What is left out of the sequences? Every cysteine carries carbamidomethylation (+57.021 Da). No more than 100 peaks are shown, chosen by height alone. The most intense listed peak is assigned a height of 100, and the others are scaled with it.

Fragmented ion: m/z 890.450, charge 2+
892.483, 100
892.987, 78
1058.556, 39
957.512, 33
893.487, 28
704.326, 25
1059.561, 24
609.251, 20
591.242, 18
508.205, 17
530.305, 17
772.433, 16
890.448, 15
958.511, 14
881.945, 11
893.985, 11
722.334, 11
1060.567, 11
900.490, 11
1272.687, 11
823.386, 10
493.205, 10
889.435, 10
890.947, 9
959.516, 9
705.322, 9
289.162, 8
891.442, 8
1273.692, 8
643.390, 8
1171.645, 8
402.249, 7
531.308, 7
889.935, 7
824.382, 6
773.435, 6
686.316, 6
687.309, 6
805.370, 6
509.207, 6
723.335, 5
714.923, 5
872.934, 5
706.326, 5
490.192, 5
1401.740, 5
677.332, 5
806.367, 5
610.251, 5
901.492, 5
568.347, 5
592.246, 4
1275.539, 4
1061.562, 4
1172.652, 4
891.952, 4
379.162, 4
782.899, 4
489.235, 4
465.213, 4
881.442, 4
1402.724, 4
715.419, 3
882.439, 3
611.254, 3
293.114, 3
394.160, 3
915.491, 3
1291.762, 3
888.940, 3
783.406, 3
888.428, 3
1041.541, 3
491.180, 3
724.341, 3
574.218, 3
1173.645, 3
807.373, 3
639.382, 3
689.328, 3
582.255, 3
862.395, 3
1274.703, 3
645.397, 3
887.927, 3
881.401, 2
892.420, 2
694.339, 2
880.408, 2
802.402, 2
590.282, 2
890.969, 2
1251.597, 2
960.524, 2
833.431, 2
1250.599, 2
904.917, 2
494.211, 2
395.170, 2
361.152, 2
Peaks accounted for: 289.16 is y(2) | 402.25 is y(3) | 530.31 is y(4) | 643.39 is y(5) | 772.43 is y(6) | 900.49 is y(7) | 957.51 is y(8) | 1058.56 is y(9) | 1171.65 is y(10) | 1272.69 is y(11) | 1401.74 is y(12) | 782.90 is y(13)^2 | 833.43 is y(14)^2 | 379.16 is b(3) | 508.21 is b(4) | 609.25 is b(5) | 722.33 is b(6) | 823.39 is b(7) | 880.41 is b(8) | 1250.60 is b(11) | 1041.54 is y(9)-17 | 361.15 is b(3)-18 | 490.19 is b(4)-18 | 491.18 is b(4)-17 | 591.24 is b(5)-18 | 704.33 is b(6)-18 | 805.37 is b(7)-18 | 862.40 is b(8)-18 | 694.34 is a(6) | 881.44 is p-18^2 | 881.95 is p-17^2 | 890.45 is p^2 | 293.11 is internal YE | 394.16 is internal TYE | 509.21 is b(4) 13C | 531.31 is y(4) 13C | 592.25 is b(5)-18 13C | 610.25 is b(5) 13C | 611.25 is b(5) 13C2 | 723.34 is b(6) 13C | 724.34 is b(6) 13C2 | 773.44 is y(6) 13C | 783.41 is y(13)^2 13C | 806.37 is b(7)-18 13C | 807.37 is b(7)-18 13C2 | 824.38 is b(7) 13C | 882.44 is p-17^2 13C | 890.95 is p^2 13C | 891.44 is p^2 13C2 | 901.49 is y(7) 13C | 958.51 is y(8) 13C | 959.52 is y(8) 13C2 | 960.52 is y(8) 13C3 | 1059.56 is y(9) 13C | 1060.57 is y(9) 13C2 | 1061.56 is y(9) 13C3 | 1172.65 is y(10) 13C | 1173.65 is y(10) 13C2 | 1251.60 is b(11) 13C | 1273.69 is y(11) 13C | 1274.70 is y(11) 13C2
Plausible peptides:
1. NTYETITGQEIQLNR (prob. 0.99)
Mods: none
Elemental formula: C75H122N22O28
Theoretical neutral mass: 1778.8799 Da
Intensity explained: 59%
Bond coverage: 13 of 14
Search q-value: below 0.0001
Order taken from the database: N14-R15

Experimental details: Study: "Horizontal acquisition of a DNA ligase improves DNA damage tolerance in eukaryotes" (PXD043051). Sample organism: Adineta vaga. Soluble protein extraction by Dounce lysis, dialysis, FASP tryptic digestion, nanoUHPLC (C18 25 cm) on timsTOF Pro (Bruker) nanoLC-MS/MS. Conditions of this sample: material: whole animal soluble protein extract. The protein sample was treated with trypsin for digestion. Note that the instrument was timsTOF Pro.